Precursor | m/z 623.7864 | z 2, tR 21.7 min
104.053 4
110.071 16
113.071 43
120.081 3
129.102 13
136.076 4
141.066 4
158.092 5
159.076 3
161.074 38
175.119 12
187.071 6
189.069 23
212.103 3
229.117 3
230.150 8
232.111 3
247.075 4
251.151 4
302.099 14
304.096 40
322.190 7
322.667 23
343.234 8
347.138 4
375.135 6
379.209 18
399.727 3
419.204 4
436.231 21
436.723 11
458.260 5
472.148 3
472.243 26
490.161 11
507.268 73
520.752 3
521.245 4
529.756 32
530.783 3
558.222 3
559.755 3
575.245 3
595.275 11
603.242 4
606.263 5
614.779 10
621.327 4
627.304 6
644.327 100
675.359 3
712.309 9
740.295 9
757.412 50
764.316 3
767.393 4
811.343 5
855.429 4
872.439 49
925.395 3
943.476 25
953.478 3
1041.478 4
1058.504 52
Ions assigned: Imm-M at 104.053; Imm-H at 110.071; Imm-F at 120.081; y1-NH3 at 158.092; internal DA-CO at 159.076; a2 at 161.074; y1 at 175.119; internal DA at 187.071; b2 at 189.069; internal DL at 229.117; internal MD at 247.075; internal LH at 251.151; internal DAD at 302.099; b3 at 304.096; y2 at 322.190; y5++ at 322.667; a4 at 347.138; b4 at 375.135; y6++ at 379.209; y3-NH3 at 419.204; y3 at 436.231; y7++ at 436.723; b5-H2O at 472.148; y8++ at 472.243; b5 at 490.161; y4 at 507.268; y9-H2O++ at 520.752; y9-NH3++ at 521.245; y9++ at 529.756; y10++ at 595.275; b6 at 603.242; precursor-H2O++ at 614.779; y5-NH3 at 627.304; y5 at 644.327; y6 at 757.412; b8 at 811.343; y7 at 872.439; y8 at 943.476; y9-NH3 at 1041.478; y9 at 1058.504
Peptide call: GMDADLHANFR
How sure: 0.99
Elemental formula: C52H79N17O17S; Mass error: +1.8 ppm; Explained intensity: 83%; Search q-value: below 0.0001; Measured neutral mass: 1245.558 Da

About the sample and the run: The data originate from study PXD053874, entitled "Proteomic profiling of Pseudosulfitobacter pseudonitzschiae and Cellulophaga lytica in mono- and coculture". Species in the dataset: Cellulophaga lytica and Pseudosulfitobacter pseudonitzschiae. Sample conditions: material: cells from agar colonies; medium: RMAR agar (1.2% agar). The protease here was trypsin. Peptides were fragmented with HCD and the spectra were recorded on Orbitrap Exploris 480.